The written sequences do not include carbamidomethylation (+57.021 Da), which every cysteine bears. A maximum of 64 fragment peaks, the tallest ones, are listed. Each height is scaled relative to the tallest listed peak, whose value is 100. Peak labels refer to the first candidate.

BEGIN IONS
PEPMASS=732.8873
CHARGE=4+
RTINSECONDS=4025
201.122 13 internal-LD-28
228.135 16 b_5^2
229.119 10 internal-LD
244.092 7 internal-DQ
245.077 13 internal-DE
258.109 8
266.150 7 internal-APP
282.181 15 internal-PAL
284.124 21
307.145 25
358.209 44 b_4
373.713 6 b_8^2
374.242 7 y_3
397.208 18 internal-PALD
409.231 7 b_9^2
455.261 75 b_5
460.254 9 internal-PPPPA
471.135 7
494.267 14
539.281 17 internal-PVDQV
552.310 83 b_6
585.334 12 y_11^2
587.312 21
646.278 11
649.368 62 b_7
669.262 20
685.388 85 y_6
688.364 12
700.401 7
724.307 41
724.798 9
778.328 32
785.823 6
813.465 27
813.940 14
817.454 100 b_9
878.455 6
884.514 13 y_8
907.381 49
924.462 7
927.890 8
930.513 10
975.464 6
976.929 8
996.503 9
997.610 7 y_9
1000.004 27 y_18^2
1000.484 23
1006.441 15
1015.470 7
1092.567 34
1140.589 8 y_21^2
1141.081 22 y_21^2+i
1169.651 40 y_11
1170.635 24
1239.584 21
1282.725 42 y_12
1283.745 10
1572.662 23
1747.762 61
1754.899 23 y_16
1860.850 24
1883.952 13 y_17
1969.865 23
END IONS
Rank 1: KSAAPPPPALDEEDDLLGDLAKPVDQVK
Certainty: confident
Elemental formula: C129H210N32O45; Theoretical neutral mass: 2927.5128 Da; Intensity explained: 55%; Species: Sordaria macrospora; Precursor neutral mass: 2927.520 Da; Order taken from the database: K1-A4, E13-L16, G18-D19, A21-K22, P23-D25, Q26-K28

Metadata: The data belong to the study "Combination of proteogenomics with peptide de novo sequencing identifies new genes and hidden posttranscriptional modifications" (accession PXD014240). This sample is of Sordaria macrospora origin. Sample conditions: strain: R19027 (wild type); genotype: wild type; genome: PRJNA391581; material: mycelium; time: 7 days; medium: BMM liquid medium; method: trypsin digestion, pH 8. Protein cleavage by trypsin.